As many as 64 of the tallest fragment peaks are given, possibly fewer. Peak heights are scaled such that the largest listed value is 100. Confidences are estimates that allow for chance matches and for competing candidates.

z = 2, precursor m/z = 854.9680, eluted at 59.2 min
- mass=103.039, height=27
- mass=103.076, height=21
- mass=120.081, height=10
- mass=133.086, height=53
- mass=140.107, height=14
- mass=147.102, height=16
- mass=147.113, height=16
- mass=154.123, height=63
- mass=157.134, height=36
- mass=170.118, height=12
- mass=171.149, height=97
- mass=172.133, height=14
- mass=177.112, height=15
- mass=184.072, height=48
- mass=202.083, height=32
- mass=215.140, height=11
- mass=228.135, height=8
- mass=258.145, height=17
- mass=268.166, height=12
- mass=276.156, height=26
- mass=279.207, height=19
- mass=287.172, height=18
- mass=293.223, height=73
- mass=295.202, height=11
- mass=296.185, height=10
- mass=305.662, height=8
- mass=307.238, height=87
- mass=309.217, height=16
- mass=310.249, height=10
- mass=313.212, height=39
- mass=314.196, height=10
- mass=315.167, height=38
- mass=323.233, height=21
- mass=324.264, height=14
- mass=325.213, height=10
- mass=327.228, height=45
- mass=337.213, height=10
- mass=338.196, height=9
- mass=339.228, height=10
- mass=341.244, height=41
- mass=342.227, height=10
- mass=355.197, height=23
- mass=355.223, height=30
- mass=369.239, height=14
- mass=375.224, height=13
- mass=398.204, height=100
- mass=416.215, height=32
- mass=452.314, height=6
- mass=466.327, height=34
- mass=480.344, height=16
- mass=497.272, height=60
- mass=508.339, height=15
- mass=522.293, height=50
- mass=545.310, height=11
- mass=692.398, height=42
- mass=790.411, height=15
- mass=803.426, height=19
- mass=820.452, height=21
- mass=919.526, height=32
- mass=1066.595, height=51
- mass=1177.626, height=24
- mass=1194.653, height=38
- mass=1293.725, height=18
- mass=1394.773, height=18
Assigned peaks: Imm-F (120.081), y1 (147.113), b2-H2O (184.072), b2 (202.083), LT internal (215.140), VQ internal (228.135), y2-H2O (258.145), y2 (276.156), a3 (287.172), b3 (315.167), y3 (375.224), b4-H2O (398.204), b4 (416.215), b5-H2O (497.272), y4 (522.293), y6 (692.398), b7 (790.411), y7-NH3 (803.426), y7 (820.452), y8 (919.526), y9 (1066.595), y10-NH3 (1177.626), y10 (1194.653), y11 (1293.725), y12 (1394.773)
Best match: [Carbamyl]-SALTVQFVQGIFVEK
Confidence: 0.85
Modified residues: carbamylation on the N-terminus | Calculated mass: 1707.9196 Da | Error: +1.1 ppm | Order taken from the database: S1-A2, G10-I11

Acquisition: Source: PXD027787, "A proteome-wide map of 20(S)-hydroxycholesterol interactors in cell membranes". Material from Mus musculus was analysed. Sample details: strain: NIH3T3; material: cell lysate; extract: biotinylated 20(S)-hydroxycholesterol probe pulldown. Protein cleavage by trypsin. The data were collected using HCD fragmentation.